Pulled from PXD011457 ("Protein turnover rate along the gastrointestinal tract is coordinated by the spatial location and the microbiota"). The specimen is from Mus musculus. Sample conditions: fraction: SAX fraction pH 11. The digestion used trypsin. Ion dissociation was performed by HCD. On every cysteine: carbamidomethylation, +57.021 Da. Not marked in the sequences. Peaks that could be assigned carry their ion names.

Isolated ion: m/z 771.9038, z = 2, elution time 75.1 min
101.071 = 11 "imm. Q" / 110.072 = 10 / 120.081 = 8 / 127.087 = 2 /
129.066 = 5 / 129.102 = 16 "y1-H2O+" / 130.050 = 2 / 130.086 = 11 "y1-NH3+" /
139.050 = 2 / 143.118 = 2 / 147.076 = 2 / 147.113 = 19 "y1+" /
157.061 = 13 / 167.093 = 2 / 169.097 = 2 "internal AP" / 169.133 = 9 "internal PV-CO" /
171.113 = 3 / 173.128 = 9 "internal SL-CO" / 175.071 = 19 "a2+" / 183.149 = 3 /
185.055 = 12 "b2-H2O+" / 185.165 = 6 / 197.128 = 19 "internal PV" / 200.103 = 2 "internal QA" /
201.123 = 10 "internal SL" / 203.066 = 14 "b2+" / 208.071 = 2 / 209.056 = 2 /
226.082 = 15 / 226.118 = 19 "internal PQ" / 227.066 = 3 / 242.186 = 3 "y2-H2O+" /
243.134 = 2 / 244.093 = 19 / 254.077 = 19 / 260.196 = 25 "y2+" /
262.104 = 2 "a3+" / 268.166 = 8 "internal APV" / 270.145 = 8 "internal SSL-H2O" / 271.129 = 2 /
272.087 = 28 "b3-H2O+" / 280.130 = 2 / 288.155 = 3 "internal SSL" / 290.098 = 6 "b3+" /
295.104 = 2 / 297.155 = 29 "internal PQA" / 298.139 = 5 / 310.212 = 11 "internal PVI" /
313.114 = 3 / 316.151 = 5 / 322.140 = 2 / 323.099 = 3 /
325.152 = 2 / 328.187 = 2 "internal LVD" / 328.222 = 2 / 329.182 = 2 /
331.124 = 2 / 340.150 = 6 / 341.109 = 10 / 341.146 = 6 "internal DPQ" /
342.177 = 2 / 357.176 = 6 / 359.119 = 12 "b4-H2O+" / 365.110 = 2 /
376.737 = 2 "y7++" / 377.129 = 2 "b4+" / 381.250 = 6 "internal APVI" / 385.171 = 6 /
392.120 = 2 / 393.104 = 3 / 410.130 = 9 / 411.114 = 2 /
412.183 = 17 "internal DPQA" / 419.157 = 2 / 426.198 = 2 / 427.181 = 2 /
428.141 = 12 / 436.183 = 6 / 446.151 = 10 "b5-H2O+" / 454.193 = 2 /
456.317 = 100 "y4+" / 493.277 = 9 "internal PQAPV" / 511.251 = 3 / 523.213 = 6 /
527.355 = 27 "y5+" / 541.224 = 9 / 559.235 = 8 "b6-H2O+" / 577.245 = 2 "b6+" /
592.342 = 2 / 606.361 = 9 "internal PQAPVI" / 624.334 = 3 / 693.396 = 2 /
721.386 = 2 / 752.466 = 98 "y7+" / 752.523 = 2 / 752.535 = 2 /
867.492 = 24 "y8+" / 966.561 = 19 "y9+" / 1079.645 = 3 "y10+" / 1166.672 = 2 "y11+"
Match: DSSSSLVDPQAPVIK (confidence 0.99)
Theoretical neutral mass: 1541.7937 Da
Error: -0.4 ppm
Bond coverage: 11 of 14
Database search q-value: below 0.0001
Protein match: FERM, ARHGEF and pleckstrin domain-containing protein 2 (Farp2, Q91VS8)
Location: 425-439
Measured neutral mass: 1541.793 Da